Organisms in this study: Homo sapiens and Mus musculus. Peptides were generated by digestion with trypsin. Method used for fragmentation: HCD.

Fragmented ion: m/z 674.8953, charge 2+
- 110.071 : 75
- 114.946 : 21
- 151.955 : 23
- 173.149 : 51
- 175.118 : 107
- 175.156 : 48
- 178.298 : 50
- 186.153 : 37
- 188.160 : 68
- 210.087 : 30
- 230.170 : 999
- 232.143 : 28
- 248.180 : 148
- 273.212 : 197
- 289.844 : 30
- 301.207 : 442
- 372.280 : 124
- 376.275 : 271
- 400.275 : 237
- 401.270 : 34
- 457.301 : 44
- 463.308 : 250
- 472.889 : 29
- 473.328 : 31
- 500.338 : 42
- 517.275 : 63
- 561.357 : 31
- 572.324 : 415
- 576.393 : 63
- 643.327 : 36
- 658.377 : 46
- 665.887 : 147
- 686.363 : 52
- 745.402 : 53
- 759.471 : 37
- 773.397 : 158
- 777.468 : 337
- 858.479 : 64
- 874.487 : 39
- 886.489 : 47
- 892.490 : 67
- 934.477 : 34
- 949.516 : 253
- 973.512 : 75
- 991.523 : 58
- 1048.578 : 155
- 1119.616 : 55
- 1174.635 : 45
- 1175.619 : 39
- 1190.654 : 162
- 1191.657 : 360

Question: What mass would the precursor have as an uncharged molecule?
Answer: First m/z − 1.00728, then × 2: 1347.776 Da.

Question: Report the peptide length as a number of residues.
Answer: The peptide has 10 residues.

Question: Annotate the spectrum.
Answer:
mz,ion
376.28,y1
463.31,y2
576.39,y3
777.47,y6
892.49,y7
949.52,y8
1048.58,y9
301.21,b1
400.28,b2
457.30,b3
572.32,b4
686.36,b6
773.40,b7
886.49,b8
973.51,b9
874.49,y7-18
273.21,a1
372.28,a2
745.40,a7
665.89,precursor-18^2+
230.17,intact tag

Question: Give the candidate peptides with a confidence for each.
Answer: [TMT6plex]-AVGDGGSISK[TMT6plex] (confidence 99%)